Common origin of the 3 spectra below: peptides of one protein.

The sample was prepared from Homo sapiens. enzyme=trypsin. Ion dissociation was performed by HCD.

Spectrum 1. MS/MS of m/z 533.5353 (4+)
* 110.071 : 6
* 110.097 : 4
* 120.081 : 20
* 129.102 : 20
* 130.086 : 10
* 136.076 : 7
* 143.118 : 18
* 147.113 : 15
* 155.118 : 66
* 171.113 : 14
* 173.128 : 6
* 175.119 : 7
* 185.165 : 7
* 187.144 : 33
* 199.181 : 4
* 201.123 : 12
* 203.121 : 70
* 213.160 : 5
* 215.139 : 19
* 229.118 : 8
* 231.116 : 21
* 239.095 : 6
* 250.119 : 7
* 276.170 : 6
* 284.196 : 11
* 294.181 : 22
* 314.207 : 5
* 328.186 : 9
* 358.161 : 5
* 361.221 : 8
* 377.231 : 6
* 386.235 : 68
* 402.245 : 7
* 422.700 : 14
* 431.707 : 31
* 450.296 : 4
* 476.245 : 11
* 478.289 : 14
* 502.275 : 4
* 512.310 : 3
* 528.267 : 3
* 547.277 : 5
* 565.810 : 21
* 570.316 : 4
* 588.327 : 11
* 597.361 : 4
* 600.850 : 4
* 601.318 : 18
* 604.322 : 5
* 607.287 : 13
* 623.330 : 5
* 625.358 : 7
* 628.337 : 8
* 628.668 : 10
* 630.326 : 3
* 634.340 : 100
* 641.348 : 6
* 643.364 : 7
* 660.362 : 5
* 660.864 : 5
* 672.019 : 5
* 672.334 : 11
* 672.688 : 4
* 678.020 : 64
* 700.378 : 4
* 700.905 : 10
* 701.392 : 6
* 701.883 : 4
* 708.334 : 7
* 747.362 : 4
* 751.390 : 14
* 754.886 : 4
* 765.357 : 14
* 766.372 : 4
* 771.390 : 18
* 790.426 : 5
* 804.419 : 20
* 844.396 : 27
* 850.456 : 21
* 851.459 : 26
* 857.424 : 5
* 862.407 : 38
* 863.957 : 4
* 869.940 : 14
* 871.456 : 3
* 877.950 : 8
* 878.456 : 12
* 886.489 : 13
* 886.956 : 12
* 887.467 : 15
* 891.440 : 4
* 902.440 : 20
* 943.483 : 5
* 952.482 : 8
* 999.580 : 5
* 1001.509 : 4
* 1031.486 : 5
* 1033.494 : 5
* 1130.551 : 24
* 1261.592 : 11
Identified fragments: 147.113: y1+ +K, 294.181: y2+ +F, 502.275: y4+ +AH, 386.235: y6++ +IR, 999.580: y8+ +LD, 565.810: y9++ +M, 601.318: y15+++, 634.340: y16+++ +V, 678.020: y17+++ +M, 231.116: b2+ +VM, 886.489: b8+, 1001.509: b9+ +D, 129.102: y1-H2O+, 130.086: y1-NH3+, 276.170: y2-H2O+, 641.348: y5-NH3+, 771.390: y13-NH3++, 203.121: a2+, 358.161: internal EID, 478.289: internal IRAH, 110.071: imm(H), 120.081: imm(F)
Match: VMVSRAEIDMLDIRAHFK
Conf.: 0.99

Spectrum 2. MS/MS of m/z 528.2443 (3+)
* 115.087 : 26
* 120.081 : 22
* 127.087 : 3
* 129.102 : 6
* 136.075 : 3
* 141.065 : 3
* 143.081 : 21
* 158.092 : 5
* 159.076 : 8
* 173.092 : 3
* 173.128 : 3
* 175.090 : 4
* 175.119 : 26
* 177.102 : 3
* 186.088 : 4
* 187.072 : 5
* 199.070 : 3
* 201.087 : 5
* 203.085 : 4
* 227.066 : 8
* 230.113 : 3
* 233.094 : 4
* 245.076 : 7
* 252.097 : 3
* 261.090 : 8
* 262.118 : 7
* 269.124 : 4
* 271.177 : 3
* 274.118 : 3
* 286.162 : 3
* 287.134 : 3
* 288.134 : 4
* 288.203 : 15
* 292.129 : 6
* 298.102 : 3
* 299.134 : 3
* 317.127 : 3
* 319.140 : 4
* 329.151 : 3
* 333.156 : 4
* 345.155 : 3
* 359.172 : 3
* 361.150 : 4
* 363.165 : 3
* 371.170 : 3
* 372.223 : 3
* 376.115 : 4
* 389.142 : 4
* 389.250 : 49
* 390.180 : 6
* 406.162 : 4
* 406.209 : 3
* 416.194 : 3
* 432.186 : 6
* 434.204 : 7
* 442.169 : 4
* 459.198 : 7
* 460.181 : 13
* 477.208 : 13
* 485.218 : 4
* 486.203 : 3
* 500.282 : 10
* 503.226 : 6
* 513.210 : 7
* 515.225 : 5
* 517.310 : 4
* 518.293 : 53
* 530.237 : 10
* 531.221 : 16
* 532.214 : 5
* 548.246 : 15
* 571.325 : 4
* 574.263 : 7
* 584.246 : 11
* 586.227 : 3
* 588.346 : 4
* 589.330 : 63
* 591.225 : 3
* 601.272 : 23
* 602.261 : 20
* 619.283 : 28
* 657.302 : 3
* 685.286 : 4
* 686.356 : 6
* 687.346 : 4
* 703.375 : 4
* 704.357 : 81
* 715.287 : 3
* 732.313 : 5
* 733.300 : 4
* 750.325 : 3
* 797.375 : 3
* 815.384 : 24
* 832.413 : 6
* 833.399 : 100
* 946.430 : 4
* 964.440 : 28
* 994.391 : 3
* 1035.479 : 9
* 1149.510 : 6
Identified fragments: 175.119: y1+ +R, 288.203: y2+ +L, 389.250: y3+ +T, 518.293: y4+ +Q[Deamidated], 589.330: y5+ +A, 704.357: y6+ +D, 833.399: y7+ +E, 964.440: y8+ +M, 1035.479: y9+ +A, 1149.510: y10+ +N, 143.081: b2+ +AA, 230.113: b3+ +S, 287.134: b4+ +G, 434.204: b5+ +F, 548.246: b6+ +N, 619.283: b7+ +A, 750.325: b8+ +M, 994.391: b10+ +ED, 158.092: y1-NH3+, 271.177: y2-NH3+, 372.223: y3-NH3+, 500.282: y4-H2O+, 571.325: y5-H2O+, 286.162: y5-H2O++, 815.384: y7-H2O+, 946.430: y8-H2O+, 269.124: b4-H2O+, 416.194: b5-H2O+, 530.237: b6-H2O+, 531.221: b6-NH3+, 601.272: b7-H2O+, 602.261: b7-NH3+, 732.313: b8-H2O+, 733.300: b8-NH3+, 115.087: a2+, 406.209: a5+, 141.065: internal AS-H2O, 159.076: internal AS, 173.092: internal AQ[Deamidated]-CO, 175.090: internal AM-CO, 186.088: internal NA, 187.072: internal DA, 201.087: internal AQ[Deamidated], 203.085: internal AM, 227.066: internal ED-H2O, 233.094: internal ME-CO, 245.076: internal ED, 261.090: internal ME, 262.118: internal FN, 274.118: internal SGF-H2O, 292.129: internal SGF, 317.127: internal NAM, 319.140: internal GFN, 333.156: internal FNA, 363.165: internal ASGF, 376.115: internal MED, 390.180: internal GFNA, 120.081: imm(F)
Match: AASGFNAMEDAQ[Deamidated]TLR
Conf.: 0.99

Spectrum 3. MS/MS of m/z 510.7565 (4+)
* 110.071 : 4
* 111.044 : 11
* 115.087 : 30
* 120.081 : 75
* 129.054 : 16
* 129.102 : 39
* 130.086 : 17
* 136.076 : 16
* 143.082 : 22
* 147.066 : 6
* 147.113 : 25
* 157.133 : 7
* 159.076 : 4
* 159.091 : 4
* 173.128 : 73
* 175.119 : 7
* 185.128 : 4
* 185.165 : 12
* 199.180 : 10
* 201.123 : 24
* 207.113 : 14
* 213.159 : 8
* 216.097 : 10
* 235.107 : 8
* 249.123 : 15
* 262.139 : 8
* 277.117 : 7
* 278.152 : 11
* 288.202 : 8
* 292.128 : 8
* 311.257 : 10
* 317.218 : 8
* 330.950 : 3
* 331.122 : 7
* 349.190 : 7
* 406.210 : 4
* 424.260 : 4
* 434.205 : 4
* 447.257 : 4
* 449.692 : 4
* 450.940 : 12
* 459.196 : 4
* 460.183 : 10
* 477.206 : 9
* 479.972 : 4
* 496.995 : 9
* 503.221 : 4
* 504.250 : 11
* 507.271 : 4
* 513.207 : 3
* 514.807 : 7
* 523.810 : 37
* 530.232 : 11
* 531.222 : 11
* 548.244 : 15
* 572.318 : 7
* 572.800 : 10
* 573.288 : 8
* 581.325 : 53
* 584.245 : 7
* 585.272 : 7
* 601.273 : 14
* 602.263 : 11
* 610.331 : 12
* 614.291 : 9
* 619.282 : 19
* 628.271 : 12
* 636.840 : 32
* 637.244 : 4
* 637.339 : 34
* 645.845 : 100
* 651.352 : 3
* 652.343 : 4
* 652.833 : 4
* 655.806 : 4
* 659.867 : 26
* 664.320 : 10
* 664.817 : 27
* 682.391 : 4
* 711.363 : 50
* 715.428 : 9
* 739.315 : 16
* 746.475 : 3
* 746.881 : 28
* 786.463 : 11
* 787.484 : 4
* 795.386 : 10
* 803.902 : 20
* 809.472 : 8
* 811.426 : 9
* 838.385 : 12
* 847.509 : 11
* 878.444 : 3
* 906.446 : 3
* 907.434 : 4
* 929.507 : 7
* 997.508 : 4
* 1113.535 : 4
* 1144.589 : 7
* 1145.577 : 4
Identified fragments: 147.113: y1+ +K, 278.152: y2+ +M, 349.190: y3+ +A, 746.475: y6+ +LRK, 847.509: y7+ +T, 424.260: y7++, 523.810: y9++ +AQ, 581.325: y10++ +D, 645.845: y11++ +E, 711.363: y12++ +M, 746.881: y13++ +A, 803.902: y14++ +N, 143.082: b2+ +AA, 434.205: b5+ +SGF, 548.244: b6+ +N, 619.282: b7+ +A, 129.102: y1-H2O+, 130.086: y1-NH3+, 514.807: y9-H2O++, 572.318: y10-H2O++, 636.840: y11-H2O++, 637.339: y11-NH3++, 795.386: y14-NH3++, 530.232: b6-H2O+, 531.222: b6-NH3+, 601.273: b7-H2O+, 602.263: b7-NH3+, 115.087: a2+, 406.210: a5+, 159.076: internal AS, 216.097: internal ASG, 292.128: internal SGF, 120.081: imm(F)
Match: AASGFNAMEDAQTLRKAMK
Conf.: 0.99

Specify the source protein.
Annexin A4 (ANXA4, P09525).

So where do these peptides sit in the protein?
AASGFNAMEDAQTLR (10-24), AASGFNAMEDAQTLRKAMK (10-28), VMVSRAEIDMLDIRAHFK (271-288).

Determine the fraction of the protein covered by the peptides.
They cover 12% of the protein, 37 of its 319 residues.